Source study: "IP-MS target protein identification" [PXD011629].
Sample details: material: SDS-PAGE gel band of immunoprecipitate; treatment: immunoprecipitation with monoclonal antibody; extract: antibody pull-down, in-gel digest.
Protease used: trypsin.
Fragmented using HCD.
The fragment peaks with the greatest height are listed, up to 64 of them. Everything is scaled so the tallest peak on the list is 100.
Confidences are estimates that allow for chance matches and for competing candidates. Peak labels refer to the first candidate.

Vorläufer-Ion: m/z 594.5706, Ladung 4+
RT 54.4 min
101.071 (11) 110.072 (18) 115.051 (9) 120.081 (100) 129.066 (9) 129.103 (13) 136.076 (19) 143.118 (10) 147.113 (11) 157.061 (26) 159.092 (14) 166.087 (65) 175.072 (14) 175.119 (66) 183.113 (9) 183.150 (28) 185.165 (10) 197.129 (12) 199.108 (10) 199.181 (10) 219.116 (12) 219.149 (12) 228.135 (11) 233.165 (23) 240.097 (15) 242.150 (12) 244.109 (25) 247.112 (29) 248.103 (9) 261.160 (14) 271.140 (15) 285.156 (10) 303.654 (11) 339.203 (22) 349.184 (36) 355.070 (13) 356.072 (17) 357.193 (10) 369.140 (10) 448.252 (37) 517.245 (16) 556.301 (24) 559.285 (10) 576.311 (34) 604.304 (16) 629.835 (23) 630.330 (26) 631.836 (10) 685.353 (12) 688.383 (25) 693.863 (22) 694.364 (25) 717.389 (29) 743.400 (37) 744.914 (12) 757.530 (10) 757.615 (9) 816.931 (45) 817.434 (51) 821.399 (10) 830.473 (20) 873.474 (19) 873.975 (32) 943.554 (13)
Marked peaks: 175.119: y1, 556.301: y4, 629.835: y9²⁺, 693.863: y10²⁺, 816.931: y12²⁺, 873.474: y13²⁺, 247.112: b2, 517.245: b5, 630.330: b6, 685.353: y10-NH3²⁺, 183.113: b2-CH4SO, 219.116: a2, 271.140: internal-VNG, 285.156: internal-NGI, 604.304: internal-YFHR, 101.071: immonium Q, 110.072: immonium H, 120.081: immonium F, 136.076: immonium Y, 694.364: y10²⁺ M+1, 817.434: y12²⁺ M+1, 873.975: y13²⁺ M+1
Candidate: VM[Oxidation]VNGILFVQYFHRVPFHR
Assignment confidence: good, 90%
Molecular formula: C113H167N31O24S
Calculated mass: 2374.2521 Da
Matched intensity: 45%
Organism: Homo sapiens
Stretches of unproven order: V1-M2, V3-G5, F8-V9, Y11-V15, P16-H18